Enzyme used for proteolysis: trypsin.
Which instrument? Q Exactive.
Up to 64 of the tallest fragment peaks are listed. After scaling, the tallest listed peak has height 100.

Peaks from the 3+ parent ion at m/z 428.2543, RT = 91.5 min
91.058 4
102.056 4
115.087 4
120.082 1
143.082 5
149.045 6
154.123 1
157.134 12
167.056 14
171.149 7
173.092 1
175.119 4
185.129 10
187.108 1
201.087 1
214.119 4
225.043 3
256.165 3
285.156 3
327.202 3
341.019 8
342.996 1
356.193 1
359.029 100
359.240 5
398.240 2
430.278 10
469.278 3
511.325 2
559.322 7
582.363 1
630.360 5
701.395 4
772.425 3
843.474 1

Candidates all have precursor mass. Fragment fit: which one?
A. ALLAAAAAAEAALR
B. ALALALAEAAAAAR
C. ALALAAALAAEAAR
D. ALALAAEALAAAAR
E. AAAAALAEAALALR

A
b and y ions matched in the spectrum: 11 for A, 4 for B, 8 for C, 6 for D and 7 for E.

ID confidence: 0.99
Annotation:
m/z 157.134: a2
m/z 430.278: y4
m/z 185.129: b2
m/z 559.322: y5
m/z 630.360: y6
m/z 359.240: y3
m/z 102.056: imm E
m/z 214.119: internal AAA
m/z 175.119: y1
m/z 701.395: y7
m/z 256.165: internal LAA
m/z 285.156: internal AAAA
m/z 327.202: internal LAAA
m/z 772.425: y8
m/z 511.325: b6
m/z 582.363: b7
m/z 843.474: y9